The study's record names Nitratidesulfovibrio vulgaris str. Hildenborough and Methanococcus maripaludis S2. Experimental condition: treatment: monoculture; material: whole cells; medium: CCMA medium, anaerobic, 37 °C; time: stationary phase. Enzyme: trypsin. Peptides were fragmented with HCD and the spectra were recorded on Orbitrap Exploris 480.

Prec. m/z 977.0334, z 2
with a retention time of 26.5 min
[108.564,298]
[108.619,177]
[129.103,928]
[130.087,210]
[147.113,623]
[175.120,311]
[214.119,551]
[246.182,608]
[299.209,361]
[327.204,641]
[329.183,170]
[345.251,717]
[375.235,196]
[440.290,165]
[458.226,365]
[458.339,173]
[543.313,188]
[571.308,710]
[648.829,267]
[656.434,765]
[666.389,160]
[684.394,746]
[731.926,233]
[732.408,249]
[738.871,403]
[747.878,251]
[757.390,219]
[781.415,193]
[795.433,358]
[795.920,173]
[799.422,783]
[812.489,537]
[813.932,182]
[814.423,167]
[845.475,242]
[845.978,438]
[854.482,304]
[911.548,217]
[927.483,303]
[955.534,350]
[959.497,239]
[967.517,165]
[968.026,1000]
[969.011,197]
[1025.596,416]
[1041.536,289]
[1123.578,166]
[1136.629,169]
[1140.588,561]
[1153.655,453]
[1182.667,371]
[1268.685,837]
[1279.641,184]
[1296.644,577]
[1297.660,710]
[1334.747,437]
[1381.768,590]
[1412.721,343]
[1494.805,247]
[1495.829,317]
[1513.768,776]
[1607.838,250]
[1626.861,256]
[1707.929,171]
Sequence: FDVEKGTFAILGKEKDR [0.90]
Chemical formula: C88H141N23O27 | Mass error: +7.9 ppm | Bond coverage: 6 of 16 | Species: Methanococcus maripaludis | Precursor neutral mass: 1952.052 Da | Order not fixed by the main ion series: F1-D2, V3-E4, G6-I10, G12-D16
Fragment annotation: 175.12 = y1; 732.41 = y6; 845.48 = y7; 1334.75 = y12; 731.93 = y13²⁺; 845.98 = y15²⁺; 968.03 = precursor-H2O²⁺